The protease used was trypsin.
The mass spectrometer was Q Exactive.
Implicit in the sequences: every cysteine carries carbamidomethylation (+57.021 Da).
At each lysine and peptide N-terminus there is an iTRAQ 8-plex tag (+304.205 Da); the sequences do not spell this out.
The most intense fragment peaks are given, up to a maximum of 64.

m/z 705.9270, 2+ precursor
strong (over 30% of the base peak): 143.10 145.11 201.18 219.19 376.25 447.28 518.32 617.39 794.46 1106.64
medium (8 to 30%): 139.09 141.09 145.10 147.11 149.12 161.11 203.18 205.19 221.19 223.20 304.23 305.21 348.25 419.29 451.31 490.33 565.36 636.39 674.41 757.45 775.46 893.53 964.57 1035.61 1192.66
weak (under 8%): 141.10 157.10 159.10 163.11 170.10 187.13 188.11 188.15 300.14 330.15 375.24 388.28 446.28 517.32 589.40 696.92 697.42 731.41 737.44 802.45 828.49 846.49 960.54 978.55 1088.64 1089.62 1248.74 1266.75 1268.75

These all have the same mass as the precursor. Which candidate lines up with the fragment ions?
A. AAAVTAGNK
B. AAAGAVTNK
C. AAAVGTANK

Candidate C: AAAVGTANK. Matched b and y fragment ions: 12 for A, 10 for B and 16 for C.

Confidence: almost certain
Interpreted peaks: 451.31 (y1); 565.36 (y2); 636.39 (y3); 737.44 (y4); 794.46 (y5); 893.53 (y6); 964.57 (y7); 1035.61 (y8); 376.25 (b1); 447.28 (b2); 518.32 (b3); 617.39 (b4); 674.41 (b5); 775.46 (b6); 846.49 (b7); 960.54 (b8); 757.45 (b6-H2O); 828.49 (b7-H2O); 348.25 (a1); 419.29 (a2); 490.33 (a3); 696.92 (parent-H2O 2+); 697.42 (parent-NH3 2+); 157.10 (int(VG)); 305.21 (cleaved tag)